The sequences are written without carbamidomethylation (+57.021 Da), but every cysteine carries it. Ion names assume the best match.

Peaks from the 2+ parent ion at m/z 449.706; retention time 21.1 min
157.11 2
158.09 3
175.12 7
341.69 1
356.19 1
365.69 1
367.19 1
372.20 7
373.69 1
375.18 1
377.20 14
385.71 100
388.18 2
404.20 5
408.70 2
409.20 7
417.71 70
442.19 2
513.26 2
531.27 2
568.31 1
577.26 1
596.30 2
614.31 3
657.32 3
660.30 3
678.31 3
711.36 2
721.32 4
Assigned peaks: 417.71 prec-CH4SO^2; 377.20 y3; 175.12 y1; 660.30 b6-CH4SO; 158.09 y1-NH3; 678.31 y6-CH4SO; 157.11 y1-H2O; 531.27 y5-CH4SO; 375.18 b3
Candidates, best first:
  RM[Oxidation]AM[Oxidation]AMR | 0.70
  RM[Oxidation]AMAM[Oxidation]R | 0.15
Positional isomers that this scan does not fully resolve.
Precursor neutral mass: 897.397 Da

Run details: The digestion used trypsin. Instrument and fragmentation method: Orbitrap Exploris 480, HCD.